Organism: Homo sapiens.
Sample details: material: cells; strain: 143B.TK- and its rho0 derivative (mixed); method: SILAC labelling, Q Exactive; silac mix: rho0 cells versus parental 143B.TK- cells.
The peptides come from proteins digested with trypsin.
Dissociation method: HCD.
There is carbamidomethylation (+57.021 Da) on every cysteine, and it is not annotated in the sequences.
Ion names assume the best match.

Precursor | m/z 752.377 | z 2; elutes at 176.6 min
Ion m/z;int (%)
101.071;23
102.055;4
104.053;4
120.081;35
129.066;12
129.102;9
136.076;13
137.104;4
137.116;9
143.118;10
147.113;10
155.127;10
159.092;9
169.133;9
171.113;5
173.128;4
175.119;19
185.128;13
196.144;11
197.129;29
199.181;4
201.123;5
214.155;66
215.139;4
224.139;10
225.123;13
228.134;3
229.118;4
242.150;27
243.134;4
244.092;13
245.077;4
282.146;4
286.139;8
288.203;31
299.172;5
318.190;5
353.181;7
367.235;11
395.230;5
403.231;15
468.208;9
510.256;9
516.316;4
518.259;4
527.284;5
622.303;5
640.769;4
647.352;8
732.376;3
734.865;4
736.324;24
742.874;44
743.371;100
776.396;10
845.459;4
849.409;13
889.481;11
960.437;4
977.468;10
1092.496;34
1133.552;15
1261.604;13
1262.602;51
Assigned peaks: a1+ at 101.071, immonium E at 102.055, immonium M at 104.053, y1+ at 175.119, int. VE-CO at 201.123, a2+ at 214.155, int. EL-CO at 215.139, b2-H2O+ at 224.139, b2-NH3+ at 225.123, int. VE at 229.118, b2+ at 242.150, int. EL at 243.134, int. QD at 244.092, int. DE at 245.077, b3-NH3+ at 353.181, y3+ at 403.231, b4-NH3+ at 468.208, y4+ at 516.316, y10-H2O++ at 622.303, y5+ at 647.352, p-H2O++ at 742.874, p-NH3++ at 743.371, y6+ at 776.396, y7+ at 889.481, y9+ at 1133.552, y10+ at 1261.604, y10+ 13C at 1262.602
Top hit: QLQDELEMLVER picked at isotope +1, probability 0.85
Modified residues: none
Elemental formula: C63H107N17O23S
Share of listed intensity explained: 56%
Bond coverage: 8 of 11
Protein: 26S proteasome non-ATPase regulatory subunit 2 (PSMD2, Q13200)
Residues: 51-62
Organism: Homo sapiens